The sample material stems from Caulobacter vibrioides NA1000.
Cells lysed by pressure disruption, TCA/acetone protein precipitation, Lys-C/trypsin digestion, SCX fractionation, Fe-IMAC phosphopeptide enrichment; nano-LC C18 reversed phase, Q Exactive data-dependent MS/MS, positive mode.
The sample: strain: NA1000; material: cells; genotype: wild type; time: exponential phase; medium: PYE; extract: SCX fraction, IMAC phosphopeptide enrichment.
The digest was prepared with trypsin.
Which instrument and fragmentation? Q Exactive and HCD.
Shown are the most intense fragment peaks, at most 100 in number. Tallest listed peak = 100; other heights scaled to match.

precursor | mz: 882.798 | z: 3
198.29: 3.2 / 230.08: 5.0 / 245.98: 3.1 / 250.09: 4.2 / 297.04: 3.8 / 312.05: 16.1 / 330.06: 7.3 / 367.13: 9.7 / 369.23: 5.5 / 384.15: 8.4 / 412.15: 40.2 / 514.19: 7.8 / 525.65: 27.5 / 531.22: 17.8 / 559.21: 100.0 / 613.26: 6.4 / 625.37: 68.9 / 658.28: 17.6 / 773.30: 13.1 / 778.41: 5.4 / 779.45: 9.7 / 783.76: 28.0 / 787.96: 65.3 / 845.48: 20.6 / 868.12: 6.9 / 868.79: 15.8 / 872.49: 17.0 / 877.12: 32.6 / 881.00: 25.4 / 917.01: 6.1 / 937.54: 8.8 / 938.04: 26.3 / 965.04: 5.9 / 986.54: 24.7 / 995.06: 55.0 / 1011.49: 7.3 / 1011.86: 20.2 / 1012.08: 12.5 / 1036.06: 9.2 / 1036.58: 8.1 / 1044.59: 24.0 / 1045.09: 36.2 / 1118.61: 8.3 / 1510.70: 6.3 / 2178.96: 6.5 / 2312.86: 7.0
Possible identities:
1. [Gln->pyro-Glu]-QADNFVDLADLGNIIGRPQRTPPR	probable
PTMs: cyclisation to pyroglutamate on the N-terminus; Calculated mass: 2645.3674 Da; Intensity explained: 64%; Bond coverage: 9 of 23; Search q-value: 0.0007; Protein: NYN domain protein (CCNA_01619, A0A0H3C8E5); Order not shown by the fragments: Q1-D3, L11-T21, P22-R24
Annotated peaks:
| m/z | ion |
|---|---|
| 369.23 | y3+ |
| 787.96 | y14++ |
| 845.48 | y15++ |
| 881.00 | y16++ |
| 937.54 | y17++ |
| 995.06 | y18++ |
| 1044.59 | y19++ |
| 783.76 | y21+++ |
| 412.15 | b4+ |
| 559.21 | b5+ |
| 658.28 | b6+ |
| 773.30 | b7+ |
| 779.45 | y14-NH3++ |
| 872.49 | y16-NH3++ |
| 986.54 | y18-NH3++ |
| 384.15 | a4+ |
| 531.22 | a5+ |
| 877.12 | prec-NH3+++ |
| 230.08 | int(DN) |
| 1045.09 | y19++ 13C |